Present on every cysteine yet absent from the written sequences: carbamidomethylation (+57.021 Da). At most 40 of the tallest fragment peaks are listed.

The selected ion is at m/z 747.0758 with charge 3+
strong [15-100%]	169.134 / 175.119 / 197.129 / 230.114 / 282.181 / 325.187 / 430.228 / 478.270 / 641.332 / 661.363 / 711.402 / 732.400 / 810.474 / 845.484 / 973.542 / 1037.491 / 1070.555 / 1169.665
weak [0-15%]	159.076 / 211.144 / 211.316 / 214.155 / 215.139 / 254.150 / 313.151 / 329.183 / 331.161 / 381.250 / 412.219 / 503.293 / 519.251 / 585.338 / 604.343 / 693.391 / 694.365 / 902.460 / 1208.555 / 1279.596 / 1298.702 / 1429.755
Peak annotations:
- y1 +R, 175.12
- y4 +TVQ, 503.29
- y5 +T, 604.34
- y6 +G, 661.36
- y7 +A, 732.40
- y8 +L, 845.48
- y9 +Q, 973.54
- y11 +PV, 1169.67
- y11++, 585.34
- y12 +E, 1298.70
- y13 +M, 1429.76
- b2 +TG, 159.08
- b3 +A, 230.11
- b4 +V, 329.18
- b5 +T, 430.23
- b8 +PLA, 711.40
- b9 +V, 810.47
- b11 +ME, 1070.56
- y9-H2O++, 478.27
- b5-H2O, 412.22
- b8-H2O, 693.39
- internal PV-CO, 169.13
- internal PV, 197.13
- internal PL, 211.14
- internal PLA, 282.18
- internal PVQ, 325.19
- internal AGTT, 331.16
- internal PLAV, 381.25
- internal PLAVME, 641.33
Peptide call: TGAVTPLAVMEPVQLAGTTVQR (very strong, 99%)
Molecular formula: C97H167N27O31S; Precursor mass error: +0.6 ppm; Explained intensity: 82%; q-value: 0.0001; Protein: DNA ligase (ligA, P72588); Protein positions: 333-354; Precursor neutral mass: 2238.206 Da

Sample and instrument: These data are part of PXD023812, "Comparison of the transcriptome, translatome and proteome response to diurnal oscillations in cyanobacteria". The sample originates from Synechocystis sp. PCC 6803 substr. GT-I. Experimental condition: strain: PCC 6803 substrain GT-I; material: cells; medium: BG-11; setting: turbidostat photobioreactor, artificial day-night light regime, 7% CO2. Proteolysis was carried out with trypsin. Fragmentation was carried out by HCD, with Q Exactive HF as the instrument.